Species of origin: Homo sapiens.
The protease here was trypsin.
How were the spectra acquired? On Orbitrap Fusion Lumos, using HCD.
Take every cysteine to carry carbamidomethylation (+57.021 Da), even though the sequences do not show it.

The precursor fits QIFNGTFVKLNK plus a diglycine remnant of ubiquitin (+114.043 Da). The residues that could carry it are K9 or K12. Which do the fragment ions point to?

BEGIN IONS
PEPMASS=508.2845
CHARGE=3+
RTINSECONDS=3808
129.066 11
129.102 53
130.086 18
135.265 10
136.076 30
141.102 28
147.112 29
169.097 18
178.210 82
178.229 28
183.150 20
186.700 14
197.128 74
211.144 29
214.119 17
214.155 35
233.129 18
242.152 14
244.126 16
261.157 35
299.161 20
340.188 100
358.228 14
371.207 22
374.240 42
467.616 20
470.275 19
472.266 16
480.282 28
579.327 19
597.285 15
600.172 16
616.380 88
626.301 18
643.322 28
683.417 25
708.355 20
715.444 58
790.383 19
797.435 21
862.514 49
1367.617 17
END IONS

With the modification on K9 there is a fit to y(1)+ at 147.112 and y(3)+ at 374.240; with it on K12 there is not. Localized to K9: QIFNGTFVK[GG]LNK.

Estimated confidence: almost certain, 99%
Peak assignments:
mz,ion
129.102,y(1)-H2O+
130.086,y(1)-NH3+
147.112,y(1)+
214.155,a(2)+
242.152,b(2)+
244.126,y(2)-NH3+
261.157,y(2)+
358.228,y(5)++
371.207,b(3)-H2O+
374.240,y(3)+
470.275,K[GG]LN internal
616.380,y(4)+
643.322,b(6)-H2O+
715.444,y(5)+
790.383,b(7)-H2O+
862.514,y(6)+